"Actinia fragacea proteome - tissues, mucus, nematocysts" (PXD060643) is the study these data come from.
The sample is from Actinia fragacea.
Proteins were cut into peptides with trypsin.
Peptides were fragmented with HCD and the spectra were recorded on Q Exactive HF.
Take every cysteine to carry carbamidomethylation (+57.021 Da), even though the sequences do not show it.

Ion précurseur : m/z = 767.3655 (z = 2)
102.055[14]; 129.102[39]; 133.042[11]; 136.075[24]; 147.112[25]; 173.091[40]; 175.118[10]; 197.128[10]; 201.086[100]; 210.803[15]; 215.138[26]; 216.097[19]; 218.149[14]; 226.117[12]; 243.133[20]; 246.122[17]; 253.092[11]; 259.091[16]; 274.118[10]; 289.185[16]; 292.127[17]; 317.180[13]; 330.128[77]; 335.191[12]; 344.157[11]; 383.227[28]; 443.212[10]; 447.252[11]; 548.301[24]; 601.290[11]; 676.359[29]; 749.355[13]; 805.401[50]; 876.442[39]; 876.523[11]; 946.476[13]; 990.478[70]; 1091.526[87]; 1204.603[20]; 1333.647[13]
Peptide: AEELTNAEQTSAAAK (0.90)
Chemical formula: C62H104N18O27; Calculated mass: 1532.7318 Da; Bond coverage: 12 of 14; Precursor neutral mass: 1532.716 Da; Termini: one end was not made by the enzyme; Order taken from the database: A1-E2, S11-A12
Fragment ions: 102.055 (imm. E), 129.102 (y1-H2O), 147.112 (y1), 173.091 (a2), 197.128 (LT-H2O internal), 201.086 (b2), 215.138 (LT internal), 216.097 (TN internal), 218.149 (y2), 243.133 (EL internal), 259.091 (EE internal), 289.185 (y3), 330.128 (b3), 443.212 (b4), 447.252 (y5), 548.301 (y6), 676.359 (y7), 805.401 (y8), 876.442 (y9), 990.478 (y10), 1091.526 (y11), 1204.603 (y12), 1333.647 (y13)